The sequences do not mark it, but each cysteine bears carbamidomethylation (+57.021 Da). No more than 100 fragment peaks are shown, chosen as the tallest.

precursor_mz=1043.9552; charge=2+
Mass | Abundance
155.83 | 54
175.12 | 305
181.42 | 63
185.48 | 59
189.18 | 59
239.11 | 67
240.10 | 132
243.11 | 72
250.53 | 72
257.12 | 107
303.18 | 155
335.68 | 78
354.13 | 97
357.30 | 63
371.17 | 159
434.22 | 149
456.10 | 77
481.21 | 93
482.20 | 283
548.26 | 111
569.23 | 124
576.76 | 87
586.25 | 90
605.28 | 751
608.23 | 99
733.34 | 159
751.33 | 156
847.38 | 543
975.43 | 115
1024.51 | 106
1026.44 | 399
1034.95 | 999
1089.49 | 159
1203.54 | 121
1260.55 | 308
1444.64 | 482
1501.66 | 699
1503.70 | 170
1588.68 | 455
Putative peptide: QQNQSGPSGNNQNQGNMQR
How sure: 0.99
Theoretical neutral mass: 2085.8995 Da | Share of listed intensity explained: 83% | Bond coverage: 16 of 18 | Species: Homo sapiens | Residues the ladder does not order: P7-S8
Labelled peaks: 175.12 is y1, 303.18 is y2, 434.22 is y3, 548.26 is y4, 605.28 is y5, 733.34 is y6, 847.38 is y7, 975.43 is y8, 1089.49 is y9, 1203.54 is y10, 1260.55 is y11, 1444.64 is y13, 1501.66 is y14, 751.33 is y14++, 1588.68 is y15, 257.12 is b2, 371.17 is b3, 586.25 is b5, 239.11 is b2-H2O, 240.10 is b2-NH3, 354.13 is b3-NH3, 481.21 is b4-H2O, 482.20 is b4-NH3, 569.23 is b5-NH3, 1034.95 is precursor-H2O++, 243.11 is internal QN

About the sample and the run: The sample material stems from Homo sapiens. Peptides were fragmented with HCD.